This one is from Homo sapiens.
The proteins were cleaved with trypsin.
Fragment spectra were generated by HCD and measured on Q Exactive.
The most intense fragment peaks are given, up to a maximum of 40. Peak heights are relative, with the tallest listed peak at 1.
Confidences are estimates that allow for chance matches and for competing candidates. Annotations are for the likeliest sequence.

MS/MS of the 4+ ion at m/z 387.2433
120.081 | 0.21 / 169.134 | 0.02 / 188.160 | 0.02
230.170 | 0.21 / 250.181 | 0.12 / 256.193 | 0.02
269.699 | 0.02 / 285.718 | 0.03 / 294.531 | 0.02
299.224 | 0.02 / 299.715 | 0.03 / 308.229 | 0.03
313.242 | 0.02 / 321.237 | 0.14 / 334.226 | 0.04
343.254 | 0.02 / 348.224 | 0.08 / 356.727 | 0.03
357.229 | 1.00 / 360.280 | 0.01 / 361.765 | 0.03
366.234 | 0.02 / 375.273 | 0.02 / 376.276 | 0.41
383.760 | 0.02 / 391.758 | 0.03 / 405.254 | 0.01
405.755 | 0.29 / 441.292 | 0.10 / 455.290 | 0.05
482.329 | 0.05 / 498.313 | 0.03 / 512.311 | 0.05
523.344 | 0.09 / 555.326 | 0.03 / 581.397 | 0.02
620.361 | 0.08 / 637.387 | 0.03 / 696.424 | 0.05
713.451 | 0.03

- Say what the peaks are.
  y1 376.276, y2 523.344, y3 637.387, b1 343.254, b2++ 250.181, b3++ 299.715, b4 713.451, b4++ 357.229, b5++ 405.755, b6++ 455.290, b7++ 512.311, y3-NH3 620.361, b2-NH3 482.329, b3-NH3 581.397, b4-NH3 696.424, b4-H2O++ 348.224, imm F 120.081, intact tag 230.170

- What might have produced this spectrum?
  (+229.16)-LRVDPVNFK(+229.16)
Reliability: 99%

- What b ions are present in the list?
  b1, b2, b3, b4, b5, b6 and b7.

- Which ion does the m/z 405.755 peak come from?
  The peak at m/z 405.755 comes from b5++, that is, the first 5 residues (LRVDP), charge 2+.

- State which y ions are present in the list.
  y1, y2 and y3.